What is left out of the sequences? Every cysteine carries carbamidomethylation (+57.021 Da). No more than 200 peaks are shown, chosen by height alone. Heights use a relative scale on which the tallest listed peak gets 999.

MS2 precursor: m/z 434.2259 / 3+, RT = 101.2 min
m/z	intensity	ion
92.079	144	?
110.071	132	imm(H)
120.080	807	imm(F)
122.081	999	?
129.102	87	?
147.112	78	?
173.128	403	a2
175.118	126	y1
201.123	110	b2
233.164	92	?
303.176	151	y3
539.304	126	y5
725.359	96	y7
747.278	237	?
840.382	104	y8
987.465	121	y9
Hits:
1. ISIFDADHVGAR, 0.99
PTMs: none
Elemental formula: C57H89N17O18
Precursor error: -1.0 ppm
Bonds covered: 7 of 11
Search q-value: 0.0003
Order taken from the database: I1-S2, A6-D7, H8-V9, G10-A11

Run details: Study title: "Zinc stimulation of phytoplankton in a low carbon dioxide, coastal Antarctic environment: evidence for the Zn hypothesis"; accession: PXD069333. Recorded for this sample: organism: marine phytoplankton community (marine metagenome); material: seawater particulate biomass on GFF filter; setting: coastal Antarctic surface ocean, shipboard incubation. The proteins were cleaved with trypsin. Recorded on Orbitrap Fusion.